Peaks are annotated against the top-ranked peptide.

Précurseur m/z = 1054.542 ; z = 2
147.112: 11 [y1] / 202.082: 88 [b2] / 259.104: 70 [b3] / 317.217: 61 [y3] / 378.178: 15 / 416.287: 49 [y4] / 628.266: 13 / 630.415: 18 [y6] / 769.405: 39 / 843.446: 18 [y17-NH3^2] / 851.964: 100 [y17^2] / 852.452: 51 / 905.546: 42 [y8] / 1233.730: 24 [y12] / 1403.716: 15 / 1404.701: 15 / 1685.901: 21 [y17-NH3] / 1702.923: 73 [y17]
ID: NSGFPGSNNGTGLFQTIVGLK
ID confidence: 90%
Chemical formula: C93H146N26O30 | Monoisotopic mass: 2107.0698 Da | Matched intensity: 80% | Cleavages seen: 9 of 20 | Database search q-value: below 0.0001 | Protein's organism: Chlamydomonas reinhardtii | Stretches of unproven order: N1-S2, P5-N9, G10-L13, F14-Q15, T16-I17, G19-L20

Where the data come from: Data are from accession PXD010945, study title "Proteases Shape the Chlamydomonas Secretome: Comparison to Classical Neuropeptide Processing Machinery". In terms of species, the sample is from Chlamydomonas reinhardtii. Sample conditions: material: soluble secretome of mating gametes; extract: SDS-PAGE gel slice, tryptic digest. The digest was prepared with trypsin. Instrument = Orbitrap Fusion.